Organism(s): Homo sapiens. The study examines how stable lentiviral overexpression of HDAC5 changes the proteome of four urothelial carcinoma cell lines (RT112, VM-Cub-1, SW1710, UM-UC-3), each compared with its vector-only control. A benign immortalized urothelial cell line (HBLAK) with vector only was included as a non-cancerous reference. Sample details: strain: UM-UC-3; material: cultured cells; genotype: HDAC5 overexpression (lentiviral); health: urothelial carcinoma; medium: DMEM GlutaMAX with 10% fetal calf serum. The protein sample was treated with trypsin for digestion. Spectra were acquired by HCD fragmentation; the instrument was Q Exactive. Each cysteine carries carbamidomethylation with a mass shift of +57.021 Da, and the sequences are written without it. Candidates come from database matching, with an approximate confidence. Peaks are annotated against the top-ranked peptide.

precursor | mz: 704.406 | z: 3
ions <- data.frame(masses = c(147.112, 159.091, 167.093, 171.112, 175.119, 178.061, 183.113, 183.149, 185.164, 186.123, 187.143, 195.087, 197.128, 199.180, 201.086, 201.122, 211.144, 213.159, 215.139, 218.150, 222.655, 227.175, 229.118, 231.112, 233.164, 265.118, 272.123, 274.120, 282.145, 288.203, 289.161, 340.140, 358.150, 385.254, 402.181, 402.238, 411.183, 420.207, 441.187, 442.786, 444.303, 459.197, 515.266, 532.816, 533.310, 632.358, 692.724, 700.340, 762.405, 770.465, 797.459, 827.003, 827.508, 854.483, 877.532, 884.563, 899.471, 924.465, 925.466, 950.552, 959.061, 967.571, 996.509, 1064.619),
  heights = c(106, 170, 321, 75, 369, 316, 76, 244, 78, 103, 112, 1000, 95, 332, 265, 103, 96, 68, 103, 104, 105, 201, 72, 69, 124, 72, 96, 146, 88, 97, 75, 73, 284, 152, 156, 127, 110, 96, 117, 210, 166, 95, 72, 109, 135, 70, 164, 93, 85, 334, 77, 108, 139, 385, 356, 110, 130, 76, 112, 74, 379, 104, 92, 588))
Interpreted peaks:
b2	195.087
y16^2	959.061
y1	175.119
y15^2	877.532
y13^2	770.465
a2	167.093
b3	358.150
y7^2	442.786
y3	444.303
y14^2 isotope	827.508
b4-H2O	441.187
y7	884.563
y14^2	827.003
y3^2	222.655
y2	288.203
b4	459.197
y16-NH3^2	950.552
b3-H2O	340.140
Best hit: GHYTIGKEIIDLVLDRIR, probability 0.90
PTMs: none; Chemical formula: C95H159N27O27; Bond coverage: 8 of 17; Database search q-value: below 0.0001; Neutral mass: 2110.196 Da; Residues the ladder does not order: G1-H2, G6-D11, L12-D15